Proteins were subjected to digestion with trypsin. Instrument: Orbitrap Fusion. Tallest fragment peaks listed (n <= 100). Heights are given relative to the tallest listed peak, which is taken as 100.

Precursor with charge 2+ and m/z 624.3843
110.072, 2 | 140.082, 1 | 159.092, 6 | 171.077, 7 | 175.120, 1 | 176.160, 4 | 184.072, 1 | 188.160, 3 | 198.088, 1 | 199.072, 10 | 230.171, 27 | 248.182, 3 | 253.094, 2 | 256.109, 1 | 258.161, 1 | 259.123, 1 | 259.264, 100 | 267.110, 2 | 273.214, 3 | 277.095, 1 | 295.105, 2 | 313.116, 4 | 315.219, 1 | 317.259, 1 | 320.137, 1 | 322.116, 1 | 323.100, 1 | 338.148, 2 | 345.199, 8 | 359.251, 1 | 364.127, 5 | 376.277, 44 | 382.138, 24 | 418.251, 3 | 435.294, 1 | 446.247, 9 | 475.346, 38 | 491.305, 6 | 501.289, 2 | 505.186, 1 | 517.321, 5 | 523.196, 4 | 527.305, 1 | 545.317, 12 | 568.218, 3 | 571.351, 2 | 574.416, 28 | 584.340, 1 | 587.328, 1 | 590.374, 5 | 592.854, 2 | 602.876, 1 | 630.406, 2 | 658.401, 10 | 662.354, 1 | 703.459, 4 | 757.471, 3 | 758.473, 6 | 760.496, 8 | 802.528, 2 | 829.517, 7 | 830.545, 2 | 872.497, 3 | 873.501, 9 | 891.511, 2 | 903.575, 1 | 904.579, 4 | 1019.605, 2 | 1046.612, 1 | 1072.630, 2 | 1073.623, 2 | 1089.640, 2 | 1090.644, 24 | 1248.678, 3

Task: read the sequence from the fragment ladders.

Precursor record: m/z 624.3843 | charge 2+ | neutral mass 1246.754 Da.

The y series is read from the C-terminus and starts from water plus a proton (19.018):
y1 376.277: +357.259 = K(+229.16)
y2 491.305: +115.028 = D
y3 590.374: +99.069 = V
y4 703.459: +113.085 = L/I
y5 802.528: +99.069 = V
y6 903.575: +101.047 = T
Between the last y ion and the whole peptide (MH+): 344.19 = D with the terminal +229.16

Take a proton (1.007) as the start and read the b series from the N-terminus:
b1 345.199: +344.192 = D with the terminal +229.16
b2 446.247: +101.048 = T
b3 545.317: +99.070 = V
b4 658.401: +113.084 = L/I
b5 757.471: +99.070 = V
b6 872.497: +115.026 = D
How far from the last b ion to MH+ minus water? 357.25 = K(+229.16)

(tmt)-DTVLVDK(tmt) is the matched peptide, and its calculated mass is 1246.754 Da. Caveat: nothing in these steps tells L from I.

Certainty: almost certain
Peaks accounted for: 376.28 -> y1, 230.17 -> tag ion, 545.32 -> b3, 658.40 -> b4, 446.25 -> b2, 345.20 -> b1, 491.31 -> y2, 590.37 -> y3, 517.32 -> a3, 703.46 -> y4, 872.50 -> b6, 418.25 -> a2, 757.47 -> b5, 802.53 -> y5, 630.41 -> a4, 527.31 -> b3-H2O, 903.58 -> y6, 359.25 -> y1-NH3